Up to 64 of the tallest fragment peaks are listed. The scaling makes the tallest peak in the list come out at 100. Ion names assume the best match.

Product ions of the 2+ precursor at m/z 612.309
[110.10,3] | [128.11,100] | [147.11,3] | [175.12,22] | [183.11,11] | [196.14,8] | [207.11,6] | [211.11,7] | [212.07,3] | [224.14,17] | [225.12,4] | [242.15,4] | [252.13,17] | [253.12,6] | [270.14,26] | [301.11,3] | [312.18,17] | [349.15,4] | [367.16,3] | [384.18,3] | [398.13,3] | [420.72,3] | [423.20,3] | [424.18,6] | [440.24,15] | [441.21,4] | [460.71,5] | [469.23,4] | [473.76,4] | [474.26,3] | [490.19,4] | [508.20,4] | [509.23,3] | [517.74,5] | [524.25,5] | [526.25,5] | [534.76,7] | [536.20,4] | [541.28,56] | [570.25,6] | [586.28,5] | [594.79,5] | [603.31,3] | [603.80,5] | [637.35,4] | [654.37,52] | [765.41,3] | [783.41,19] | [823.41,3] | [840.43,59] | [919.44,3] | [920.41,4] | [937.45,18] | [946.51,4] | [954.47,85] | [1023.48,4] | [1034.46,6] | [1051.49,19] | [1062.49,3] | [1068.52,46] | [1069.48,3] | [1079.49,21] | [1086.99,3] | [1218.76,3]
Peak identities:
175.12: y1 +R
312.18: y2 +H
440.24: y3 +Q
541.28: y4 +T
654.37: y5 +I
783.41: y6 +E
840.43: y7 +G
420.72: y7++
954.47: y8 +N
1068.52: y9 +N
534.76: y9++
270.14: b2 +[+42.0106]-LN
384.18: b3 +N
441.21: b4 +G
570.25: b5 +E
524.25: y4-NH3
637.35: y5-NH3
765.41: y6-H2O
823.41: y7-NH3
937.45: y8-NH3
469.23: y8-NH3++
1051.49: y9-NH3
526.25: y9-NH3++
252.13: b2-H2O
253.12: b2-NH3
367.16: b3-NH3
423.20: b4-H2O
424.18: b4-NH3
128.11: a1
242.15: a2
603.31: precursor-H2O++
603.80: precursor-NH3++
301.11: NGE internal
Putative peptide: [+42.0106]-LNNGEITQHR
Conf.: confident
Modified residues: acetylation on the N-terminus; Formula: C50H82N18O18; Calculated monoisotopic mass: 1222.6054 Da; Share of listed intensity explained: 79%; Cleavages seen: 9 of 9; Protein: C4b-binding protein alpha chain (C4BPA, P04003); Organism: Homo sapiens; Precursor neutral mass: 1222.603 Da

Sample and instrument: In terms of species, the sample is from Homo sapiens. Proteins were digested with trypsin. Fragmented using HCD.